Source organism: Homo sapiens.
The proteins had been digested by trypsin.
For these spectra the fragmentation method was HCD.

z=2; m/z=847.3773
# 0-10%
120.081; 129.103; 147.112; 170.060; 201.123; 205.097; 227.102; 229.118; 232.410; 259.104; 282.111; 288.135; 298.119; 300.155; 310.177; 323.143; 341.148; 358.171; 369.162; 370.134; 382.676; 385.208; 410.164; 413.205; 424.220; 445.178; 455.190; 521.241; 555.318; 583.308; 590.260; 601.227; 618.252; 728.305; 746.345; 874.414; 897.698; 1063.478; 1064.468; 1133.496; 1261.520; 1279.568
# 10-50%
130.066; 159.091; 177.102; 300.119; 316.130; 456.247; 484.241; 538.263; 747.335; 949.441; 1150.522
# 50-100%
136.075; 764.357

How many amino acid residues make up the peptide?
A total of 14 residues.

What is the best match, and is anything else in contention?
VEWESNGQPENNYK
How sure: 99%

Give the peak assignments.
147.112 [y1]; 310.177 [y2]; 424.220 [y3]; 538.263 [y4]; 764.357 [y6]; 949.441 [y8]; 1063.478 [y9]; 1150.522 [y10]; 1279.568 [y11]; 229.118 [b2]; 129.103 [y1-H2O]; 521.241 [y4-NH3]; 746.345 [y6-H2O]; 747.335 [y6-NH3]; 874.414 [y7-H2O]; 1133.496 [y10-NH3]; 201.123 [a2]; 227.102 [internal PE]; 259.104 [internal SNG]; 288.135 [internal EW-CO]; 298.119 [internal EW-H2O]; 316.130 [internal EW]; 341.148 [internal PEN]; 455.190 [internal PENN]; 618.252 [internal PENNY]; 136.075 [immonium Y]; 159.091 [immonium W]

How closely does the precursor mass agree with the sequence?
The mass error is +1.2 ppm, as the calculated m/z is 847.3763.

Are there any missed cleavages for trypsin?
Missed cleavages: none.

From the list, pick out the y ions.
y1, y2, y3, y4, y6, y8, y9, y10 and y11.

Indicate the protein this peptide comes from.
Immunoglobulin gamma-1 heavy chain (P0DOX5), residues 381 to 394; number of other genes with the same peptide: 3.